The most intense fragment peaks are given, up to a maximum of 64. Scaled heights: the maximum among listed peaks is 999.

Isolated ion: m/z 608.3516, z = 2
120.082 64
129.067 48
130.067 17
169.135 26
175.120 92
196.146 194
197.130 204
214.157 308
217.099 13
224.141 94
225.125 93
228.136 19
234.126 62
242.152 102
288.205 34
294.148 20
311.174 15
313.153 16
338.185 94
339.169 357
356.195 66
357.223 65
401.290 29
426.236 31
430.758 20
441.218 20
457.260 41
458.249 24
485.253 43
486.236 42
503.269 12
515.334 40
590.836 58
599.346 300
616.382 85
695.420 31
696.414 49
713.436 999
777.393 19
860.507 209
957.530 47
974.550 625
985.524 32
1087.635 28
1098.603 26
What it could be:
#1 QINFPTNLIR: 99%
Chemical formula: C55H90N16O15
Mass error: +9.4 ppm
Matched intensity: 83%
Organism: Homo sapiens
Precursor neutral mass: 1214.689 Da
Peak labels:
y1: 175.120
y2: 288.205
y3: 401.290
y4: 515.334
y5: 616.382
y6: 713.436
y6^2+: 357.223
y7: 860.507
y7^2+: 430.758
y8: 974.550
y9: 1087.635
b2: 242.152
b3: 356.195
b4: 503.269
y6-18: 695.420
y6-17: 696.414
y8-17: 957.530
b2-18: 224.141
b2-17: 225.125
b3-18: 338.185
b3-17: 339.169
b4-18: 485.253
b4-17: 486.236
a2: 214.157
parent-18^2+: 599.346
internal IN: 228.136
internal PTN: 313.153
internal PTNL: 426.236
Imm-F: 120.082

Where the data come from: Origin (species): Homo sapiens. Proteins were cut into peptides with trypsin. Ion dissociation was performed by HCD.